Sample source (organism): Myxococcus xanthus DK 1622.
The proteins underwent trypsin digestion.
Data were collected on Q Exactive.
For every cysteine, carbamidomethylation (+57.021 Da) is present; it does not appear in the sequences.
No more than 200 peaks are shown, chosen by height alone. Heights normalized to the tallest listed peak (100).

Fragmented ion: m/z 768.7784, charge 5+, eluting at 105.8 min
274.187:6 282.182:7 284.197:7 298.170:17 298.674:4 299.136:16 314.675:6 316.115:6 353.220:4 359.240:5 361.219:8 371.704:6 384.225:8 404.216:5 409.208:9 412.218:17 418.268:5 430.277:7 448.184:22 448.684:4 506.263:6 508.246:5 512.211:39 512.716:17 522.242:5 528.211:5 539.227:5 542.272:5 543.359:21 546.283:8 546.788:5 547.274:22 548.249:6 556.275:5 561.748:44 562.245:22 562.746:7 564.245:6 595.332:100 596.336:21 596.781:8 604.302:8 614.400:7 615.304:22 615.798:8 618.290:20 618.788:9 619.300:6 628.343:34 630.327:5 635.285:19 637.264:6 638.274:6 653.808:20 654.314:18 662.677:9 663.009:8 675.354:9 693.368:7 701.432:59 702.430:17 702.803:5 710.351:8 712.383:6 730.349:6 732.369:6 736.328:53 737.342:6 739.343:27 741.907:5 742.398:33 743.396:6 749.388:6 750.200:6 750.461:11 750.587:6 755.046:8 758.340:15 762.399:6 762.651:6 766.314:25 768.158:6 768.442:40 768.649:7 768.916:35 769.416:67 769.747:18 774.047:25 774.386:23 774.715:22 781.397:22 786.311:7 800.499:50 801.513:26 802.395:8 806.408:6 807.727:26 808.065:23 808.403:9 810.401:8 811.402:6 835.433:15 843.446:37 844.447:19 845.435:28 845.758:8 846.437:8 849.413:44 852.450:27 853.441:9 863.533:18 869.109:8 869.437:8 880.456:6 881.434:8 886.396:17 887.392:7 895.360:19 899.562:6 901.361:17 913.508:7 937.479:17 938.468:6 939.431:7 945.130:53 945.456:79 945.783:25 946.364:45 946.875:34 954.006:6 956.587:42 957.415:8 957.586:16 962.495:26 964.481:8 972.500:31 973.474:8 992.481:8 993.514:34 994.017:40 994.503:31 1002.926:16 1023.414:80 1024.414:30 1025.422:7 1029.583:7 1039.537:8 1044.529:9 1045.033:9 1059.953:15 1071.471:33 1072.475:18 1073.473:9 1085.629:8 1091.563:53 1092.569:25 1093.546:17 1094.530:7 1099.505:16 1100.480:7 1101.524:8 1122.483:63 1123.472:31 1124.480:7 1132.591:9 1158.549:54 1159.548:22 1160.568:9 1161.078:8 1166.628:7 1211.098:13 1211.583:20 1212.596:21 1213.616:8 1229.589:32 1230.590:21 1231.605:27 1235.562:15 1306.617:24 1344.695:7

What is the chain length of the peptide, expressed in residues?
Residue count: 35.

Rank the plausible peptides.
THPDWEEQVLALTGGQGVDHVLEVAGEETFPHSVR
Probability correct: 99%

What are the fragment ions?
y2 +VR = 274.187, y3 +S = 361.219, y5 +PH = 595.332, y5 2+ = 298.170, y6 +F = 742.398, y6 2+ = 371.704, y7 +T = 843.446, y8 +E = 972.500, y9 +E = 1101.524, y10 +G = 1158.549, y11 +A = 1229.589, y11 2+ = 615.304, y15 2+ = 835.433, y19 2+ = 1039.537, y21 3+ +GQ = 755.046, y22 2+ +G = 1160.568, y22 3+ = 774.047, y23 2+ +T = 1211.098, y23 3+ = 807.727, y24 3+ +L = 845.435, y25 3+ +A = 869.109, b5 = 637.264, b6 +E = 766.314, b7 +E = 895.360, b7 2+ = 448.184, b8 +Q = 1023.414, b8 2+ = 512.211, b9 +V = 1122.483, b9 2+ = 561.748, b10 +L = 1235.562, b10 2+ = 618.290, b11 +A = 1306.617, b11 2+ = 653.808, b12 2+ +L = 710.351, y9-H2O 2+ = 542.272, y11-H2O = 1211.583, y20-H2O 2+ = 1094.530, int. VLA = 284.197, int. GEE = 316.115, int. PDWE = 528.211, y5 2+ 13C = 298.674, b7 2+ 13C = 448.684, b8 2+ 13C = 512.716, b9 2+ 13C = 562.245, b9 2+ 13C2 = 562.746, y5 13C = 596.336, b10 2+ 13C = 618.788, b11 2+ 13C = 654.314, y6 13C = 743.396, y22 3+ 13C = 774.386, y22 3+ 13C2 = 774.715, y23 3+ 13C = 808.065, y23 3+ 13C2 = 808.403, y7 13C = 844.447, y25 3+ 13C = 869.437, b8 13C = 1024.414, b8 13C2 = 1025.422, y10 13C = 1159.548, y22 2+ 13C = 1161.078, y11-H2O 13C = 1212.596, y11 13C = 1230.590

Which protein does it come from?
Oxidoreductase, zinc-binding dehydrogenase family (MXAN_2282, Q1DA20), residues 213 to 247.

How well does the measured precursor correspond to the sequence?
m/z (calc) = 768.7783; error = +0.1 ppm.

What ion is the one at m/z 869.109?
m/z 869.109 = y25 3+; the last 25 residues (ALTGGQGVDHVLEVAGEETFPHSVR), charge 3+.

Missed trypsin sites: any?
No missed sites.